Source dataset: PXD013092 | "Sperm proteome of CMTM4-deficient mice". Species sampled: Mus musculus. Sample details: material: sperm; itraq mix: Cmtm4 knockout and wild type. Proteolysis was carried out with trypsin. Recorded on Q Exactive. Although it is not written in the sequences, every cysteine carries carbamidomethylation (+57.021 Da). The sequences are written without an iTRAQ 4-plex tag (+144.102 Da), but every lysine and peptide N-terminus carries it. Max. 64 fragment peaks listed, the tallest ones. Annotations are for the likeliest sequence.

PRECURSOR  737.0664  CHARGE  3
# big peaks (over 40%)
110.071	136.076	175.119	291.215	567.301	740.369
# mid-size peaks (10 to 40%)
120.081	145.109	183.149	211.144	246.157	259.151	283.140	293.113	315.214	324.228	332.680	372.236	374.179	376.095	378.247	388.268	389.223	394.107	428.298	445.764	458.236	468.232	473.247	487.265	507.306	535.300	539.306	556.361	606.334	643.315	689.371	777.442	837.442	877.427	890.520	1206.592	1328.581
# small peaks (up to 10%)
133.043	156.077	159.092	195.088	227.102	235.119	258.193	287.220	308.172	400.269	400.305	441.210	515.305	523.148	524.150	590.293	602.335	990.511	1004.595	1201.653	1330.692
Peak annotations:
* 110.071 = imm H
* 145.109 = tag ion
* 175.119 = y1
* 183.149 = internal-PI-CO
* 195.088 = internal-HG
* 211.144 = internal-PI
* 235.119 = internal-HP
* 246.157 = a1
* 283.140 = internal-PGQ
* 324.228 = internal-PIL
* 332.680 = b5 2+
* 389.223 = b6 2+
* 441.210 = y4-NH3
* 445.764 = b7 2+
* 458.236 = y4
* 468.232 = b3
* 539.306 = a4
* 567.301 = b4
* 643.315 = y6
* 740.369 = y7
* 777.442 = b6
* 877.427 = y8
* 890.520 = b7
* 990.511 = y9
* 1206.592 = y11
Top candidate: EHGVPILISEIHPGQPADR (almost certain, 99%)
Precursor mass error: +0.0 ppm
Matched intensity: 53%
Bond coverage: 12 of 18
Source protein: Golgi-associated PDZ and coiled-coil motif-containing protein (Gopc, Q8BH60)
Protein positions: 309-327
Taxon: Mus musculus
Measured neutral mass: 2208.177 Da
Residues the ladder does not order: E1-G3, S9-E10, G14-Q15, P16-D18